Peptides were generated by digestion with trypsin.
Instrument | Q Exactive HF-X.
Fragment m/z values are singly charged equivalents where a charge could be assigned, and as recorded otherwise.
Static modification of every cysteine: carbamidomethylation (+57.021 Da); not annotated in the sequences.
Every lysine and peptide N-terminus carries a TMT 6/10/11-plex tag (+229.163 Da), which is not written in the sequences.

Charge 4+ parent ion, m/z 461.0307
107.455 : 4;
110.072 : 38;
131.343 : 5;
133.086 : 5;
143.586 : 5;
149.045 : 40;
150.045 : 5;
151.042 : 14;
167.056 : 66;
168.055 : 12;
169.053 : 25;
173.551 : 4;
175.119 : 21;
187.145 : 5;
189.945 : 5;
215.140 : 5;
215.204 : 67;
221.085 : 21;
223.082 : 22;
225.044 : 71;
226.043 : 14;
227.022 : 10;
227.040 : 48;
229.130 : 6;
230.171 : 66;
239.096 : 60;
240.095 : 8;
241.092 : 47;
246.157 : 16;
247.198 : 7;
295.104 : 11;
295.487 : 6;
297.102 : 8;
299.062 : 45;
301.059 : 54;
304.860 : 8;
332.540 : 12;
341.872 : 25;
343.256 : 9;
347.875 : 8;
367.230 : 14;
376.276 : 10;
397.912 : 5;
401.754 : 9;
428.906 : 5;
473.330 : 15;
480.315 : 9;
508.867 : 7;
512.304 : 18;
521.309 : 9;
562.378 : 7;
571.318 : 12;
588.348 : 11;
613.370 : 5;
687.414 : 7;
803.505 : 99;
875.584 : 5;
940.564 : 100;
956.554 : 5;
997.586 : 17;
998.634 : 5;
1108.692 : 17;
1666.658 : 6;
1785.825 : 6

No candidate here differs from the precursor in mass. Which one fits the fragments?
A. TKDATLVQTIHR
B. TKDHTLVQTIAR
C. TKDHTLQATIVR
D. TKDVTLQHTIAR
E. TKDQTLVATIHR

Candidate B: TKDHTLVQTIAR. The matched b and y ions number 2 for A, 8 for B, 6 for C, 3 for D and 2 for E.

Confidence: confident, 99%
Peaks accounted for:
mz,ion
110.072,imm. H
175.119,y1
229.130,y2-NH3
230.171,whole tag
246.157,y2
347.875,b5^3+
512.304,b5-H2O^2+
521.309,b5^2+
571.318,y5-NH3
588.348,y5
687.414,y6
803.505,b3
940.564,b4